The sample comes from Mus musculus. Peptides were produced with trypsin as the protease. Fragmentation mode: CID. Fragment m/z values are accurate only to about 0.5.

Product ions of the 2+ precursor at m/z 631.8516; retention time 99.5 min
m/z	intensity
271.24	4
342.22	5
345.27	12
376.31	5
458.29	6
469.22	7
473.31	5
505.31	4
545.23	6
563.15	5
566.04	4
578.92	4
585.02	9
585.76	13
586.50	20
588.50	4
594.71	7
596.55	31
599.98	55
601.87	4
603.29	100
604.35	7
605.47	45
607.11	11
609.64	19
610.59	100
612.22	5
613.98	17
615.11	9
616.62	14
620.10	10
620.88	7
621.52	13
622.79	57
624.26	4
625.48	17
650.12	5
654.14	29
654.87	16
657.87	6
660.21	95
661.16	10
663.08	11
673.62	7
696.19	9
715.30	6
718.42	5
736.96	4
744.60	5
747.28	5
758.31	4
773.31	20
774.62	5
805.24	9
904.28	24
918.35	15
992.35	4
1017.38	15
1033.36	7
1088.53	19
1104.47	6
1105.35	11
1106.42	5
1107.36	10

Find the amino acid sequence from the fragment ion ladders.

The uncharged mass of the precursor at m/z 631.8516 (2+) is 1261.689 Da.

The y series is read from the C-terminus and starts from water plus a proton (19.018):
y ion 603.29: +584.27 = a gap (residues unknown)
y ion 718.42: +115.13 = D
y ion 805.24: +86.82 = S
y ion 918.35: +113.11 = L/I
Gap from the last y ion to MH+: 344.35 = D with the terminal +229.16

The b series is read from the N-terminus and starts from a proton (1.007):
b1 345.27: +344.26 = D with the terminal +229.16
b2 458.29: +113.02 = L/I
b3 545.23: +86.94 = S
b4 660.21: +114.98 = D
b5 773.31: +113.10 = L/I
b6 904.28: +130.97 = M
b7 1017.38: +113.10 = L/I
b8 1088.53: +71.15 = A
From the final b ion to the full peptide (MH+, water subtracted): 156.16 = R

Peptide: (+229.16)-DISDLMLAR | calculated mass: 1261.690 Da. Telling L from I takes more than these masses.

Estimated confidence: very strong
Fragment assignments:
603.29	y5
718.42	y6
805.24	y7
918.35	y8
345.27	b1
458.29	b2
545.23	b3
660.21	b4
773.31	b5
904.28	b6
1017.38	b7
1088.53	b8
342.22	y3-NH3
622.79	precursor-H2O++
604.35	y5 13C
661.16	b4 13C